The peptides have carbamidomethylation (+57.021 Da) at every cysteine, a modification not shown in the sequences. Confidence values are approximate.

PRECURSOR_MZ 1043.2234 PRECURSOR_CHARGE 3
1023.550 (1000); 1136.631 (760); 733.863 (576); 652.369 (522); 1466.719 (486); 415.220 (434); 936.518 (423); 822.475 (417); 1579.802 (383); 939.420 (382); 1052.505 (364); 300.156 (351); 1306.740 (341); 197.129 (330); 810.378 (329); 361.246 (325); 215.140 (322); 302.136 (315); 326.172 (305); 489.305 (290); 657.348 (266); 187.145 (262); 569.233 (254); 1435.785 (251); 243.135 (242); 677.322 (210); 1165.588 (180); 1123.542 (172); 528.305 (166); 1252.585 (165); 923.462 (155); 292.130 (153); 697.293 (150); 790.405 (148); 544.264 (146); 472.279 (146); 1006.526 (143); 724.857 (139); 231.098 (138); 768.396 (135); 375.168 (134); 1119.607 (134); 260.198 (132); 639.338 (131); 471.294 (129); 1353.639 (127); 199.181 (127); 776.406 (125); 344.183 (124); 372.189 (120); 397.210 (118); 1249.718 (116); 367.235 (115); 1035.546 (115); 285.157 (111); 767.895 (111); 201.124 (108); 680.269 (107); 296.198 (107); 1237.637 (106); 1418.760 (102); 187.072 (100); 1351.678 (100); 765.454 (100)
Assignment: ITEALEIQHTTNDLIEGILSNGLYQTIK - 99%
Modified residues: none
Elemental formula: C138H227N35O47
Calculated mass: 3126.6449 Da
Share of listed intensity explained: 76%
Backbone bonds with an ion: 22 of 27
Protein match: N-acetylneuraminate lyase (nanA, D5RBC9)
Protein positions: 225-252
Species: Fusobacterium nucleatum
Order not fixed by the main ion series: I1-T2, I7-H9, I27-K28
Peaks accounted for:
1023.550 (1000) y9; 1136.631 (760) y10; 733.863 (576) b13++; 652.369 (522) y5; 1466.719 (486) b13; 415.220 (434) b4; 936.518 (423) y8; 822.475 (417) y7; 1579.802 (383) b14; 939.420 (382) none; 1052.505 (364) none; 300.156 (351) int IEG; 1306.740 (341) y12; 197.129 (330) b2-H2O; 810.378 (329) none; 361.246 (325) y3; 215.140 (322) b2; 302.136 (315) int TEA; 326.172 (305) b3-H2O; 489.305 (290) y4; 657.348 (266) b6; 187.145 (262) a2; 569.233 (254) none; 1435.785 (251) y13; 243.135 (242) int LE; 677.322 (210) none; 1165.588 (180) none; 1123.542 (172) none; 528.305 (166) b5; 1252.585 (165) none; 923.462 (155) none; 292.130 (153) int YQ; 697.293 (150) none; 790.405 (148) b14++; 544.264 (146) none; 472.279 (146) y4-NH3; 1006.526 (143) y9-NH3; 724.857 (139) b13-H2O++; 231.098 (138) int TE; 768.396 (135) none; 375.168 (134) none; 1119.607 (134) y10-NH3; 260.198 (132) y2; 639.338 (131) b6-H2O; 471.294 (129) y4-H2O; 1353.639 (127) none; 199.181 (127) none; 776.406 (125) none; 344.183 (124) b3; 372.189 (120) int LSNG; 397.210 (118) b4-H2O; 1249.718 (116) y11; 367.235 (115) none; 1035.546 (115) b9; 285.157 (111) int NGL; 767.895 (111) none; 201.124 (108) int LS; 680.269 (107) none; 296.198 (107) none; 1237.637 (106) b11; 1418.760 (102) y13-NH3; 187.072 (100) int EG; 1351.678 (100) b12; 765.454 (100) y6

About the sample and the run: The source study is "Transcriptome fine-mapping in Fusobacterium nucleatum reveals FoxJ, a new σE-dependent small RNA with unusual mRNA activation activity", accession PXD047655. Sample organism: Fusobacterium nucleatum subsp. nucleatum ATCC 23726. The sample: strain: ATCC 23726; material: cells; genome: NZ_CP028109.1. The digest was prepared with trypsin. MS2 spectra: HCD, acquired on Orbitrap Fusion.